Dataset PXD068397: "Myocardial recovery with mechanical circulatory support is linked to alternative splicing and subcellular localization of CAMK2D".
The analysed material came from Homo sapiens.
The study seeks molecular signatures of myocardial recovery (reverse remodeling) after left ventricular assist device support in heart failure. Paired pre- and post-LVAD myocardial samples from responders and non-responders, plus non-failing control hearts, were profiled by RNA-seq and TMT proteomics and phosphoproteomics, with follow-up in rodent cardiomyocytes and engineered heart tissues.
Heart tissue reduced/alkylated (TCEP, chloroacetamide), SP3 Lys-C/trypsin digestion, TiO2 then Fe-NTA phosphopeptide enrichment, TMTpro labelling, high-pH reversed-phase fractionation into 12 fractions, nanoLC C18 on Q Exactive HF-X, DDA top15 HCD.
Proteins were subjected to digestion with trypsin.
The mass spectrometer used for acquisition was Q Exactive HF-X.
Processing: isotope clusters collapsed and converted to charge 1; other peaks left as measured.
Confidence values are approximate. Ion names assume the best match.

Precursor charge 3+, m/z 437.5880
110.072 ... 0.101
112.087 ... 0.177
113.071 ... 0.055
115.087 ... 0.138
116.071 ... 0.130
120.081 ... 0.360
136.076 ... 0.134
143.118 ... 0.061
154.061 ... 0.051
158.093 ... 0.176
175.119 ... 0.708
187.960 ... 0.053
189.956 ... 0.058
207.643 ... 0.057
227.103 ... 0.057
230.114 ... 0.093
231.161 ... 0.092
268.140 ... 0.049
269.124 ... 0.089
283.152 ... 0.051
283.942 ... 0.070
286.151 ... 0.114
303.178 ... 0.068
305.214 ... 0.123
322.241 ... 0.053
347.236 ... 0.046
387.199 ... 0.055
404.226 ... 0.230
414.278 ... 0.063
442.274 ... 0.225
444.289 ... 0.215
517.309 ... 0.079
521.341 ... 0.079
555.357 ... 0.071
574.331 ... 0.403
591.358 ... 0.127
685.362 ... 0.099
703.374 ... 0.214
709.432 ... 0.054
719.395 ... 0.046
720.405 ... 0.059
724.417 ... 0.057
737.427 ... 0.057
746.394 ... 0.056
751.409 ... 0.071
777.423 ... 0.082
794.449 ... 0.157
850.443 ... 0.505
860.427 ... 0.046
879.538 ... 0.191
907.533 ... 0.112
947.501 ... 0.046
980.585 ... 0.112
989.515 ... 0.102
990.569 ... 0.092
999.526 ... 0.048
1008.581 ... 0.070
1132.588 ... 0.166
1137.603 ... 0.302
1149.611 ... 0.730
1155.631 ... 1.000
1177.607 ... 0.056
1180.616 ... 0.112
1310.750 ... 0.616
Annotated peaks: 112.09 imm. R-NH3, 120.08 imm. F, 158.09 y1-NH3, 175.12 y1, 231.16 b1 2+, 286.15 y2-NH3, 303.18 y2, 305.21 tag ion, 387.20 y3-NH3, 404.23 y3, 517.31 y4, 574.33 y5, 591.36 b2-NH3, 685.36 y6-H2O, 703.37 y6, 709.43 a3, 720.41 b3-NH3, 737.43 b3, 777.42 b4-NH3, 794.45 b4, 850.44 y7, 879.54 a5, 907.53 b5, 980.59 a6, 990.57 b6-H2O, 1008.58 b6, 1310.75 prec
Peptide call: [TMTpro]-RFEGLTQR (prob. 99%)
Modifications: a TMTpro tag on the N-terminus
Elemental formula: C51[13C]7H96N16[15N]2O16
Calculated mass: 1309.7427 Da
Precursor mass error: -0.4 ppm
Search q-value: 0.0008
Protein: Serine/threonine-protein kinase 38-like (STK38L, Q9Y2H1)
Location: 445-452